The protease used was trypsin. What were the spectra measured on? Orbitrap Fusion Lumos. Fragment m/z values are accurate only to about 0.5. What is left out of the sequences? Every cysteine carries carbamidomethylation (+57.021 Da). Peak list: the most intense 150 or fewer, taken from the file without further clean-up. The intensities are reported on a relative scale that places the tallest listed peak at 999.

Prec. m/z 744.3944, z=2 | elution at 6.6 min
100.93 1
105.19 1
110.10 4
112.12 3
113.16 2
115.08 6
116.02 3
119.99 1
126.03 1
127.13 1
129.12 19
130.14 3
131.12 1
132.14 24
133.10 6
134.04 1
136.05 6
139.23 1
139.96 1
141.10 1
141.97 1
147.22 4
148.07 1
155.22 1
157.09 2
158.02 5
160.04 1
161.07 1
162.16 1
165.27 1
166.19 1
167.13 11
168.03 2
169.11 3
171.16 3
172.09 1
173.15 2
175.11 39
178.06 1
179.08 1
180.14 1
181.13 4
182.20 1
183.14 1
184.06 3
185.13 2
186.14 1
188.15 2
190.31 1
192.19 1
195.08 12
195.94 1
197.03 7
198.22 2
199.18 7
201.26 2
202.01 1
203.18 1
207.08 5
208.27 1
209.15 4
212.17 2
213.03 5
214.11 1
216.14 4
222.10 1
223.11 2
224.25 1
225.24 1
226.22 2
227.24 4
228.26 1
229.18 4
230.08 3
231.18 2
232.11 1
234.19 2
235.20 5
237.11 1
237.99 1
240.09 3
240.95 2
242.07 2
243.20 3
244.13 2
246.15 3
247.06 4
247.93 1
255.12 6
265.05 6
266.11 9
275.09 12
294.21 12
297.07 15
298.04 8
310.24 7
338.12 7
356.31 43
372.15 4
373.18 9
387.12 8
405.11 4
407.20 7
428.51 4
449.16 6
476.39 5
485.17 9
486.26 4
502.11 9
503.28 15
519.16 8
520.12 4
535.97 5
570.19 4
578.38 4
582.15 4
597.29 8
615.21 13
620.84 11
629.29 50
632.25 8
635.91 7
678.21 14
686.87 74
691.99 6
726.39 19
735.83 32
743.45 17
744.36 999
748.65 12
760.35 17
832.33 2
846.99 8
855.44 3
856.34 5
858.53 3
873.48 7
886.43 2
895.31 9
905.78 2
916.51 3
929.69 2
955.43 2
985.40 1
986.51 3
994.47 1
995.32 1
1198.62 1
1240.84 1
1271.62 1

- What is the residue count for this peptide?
  The peptide has 12 residues.

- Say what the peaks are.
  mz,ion
175.11,y1+ +R
503.28,y4+ +SLK
632.25,y5+ +E
373.18,y6++ +I
873.48,y7+ +Q
986.51,y8+ +L
629.29,y10++ +RD
686.87,y11++ +D
387.12,b3+ +DDR
502.11,b4+ +D
615.21,b5+ +L
856.34,b7+ +QI
157.09,y1-H2O+
158.02,y1-NH3+
855.44,y7-H2O+
213.03,b2-H2O+
485.17,b4-NH3+
597.29,b5-H2O+
735.83,precursor-H2O++
486.26,b4-NH3+ 13C

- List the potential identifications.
  1. DDRDLQIESLKR	0.99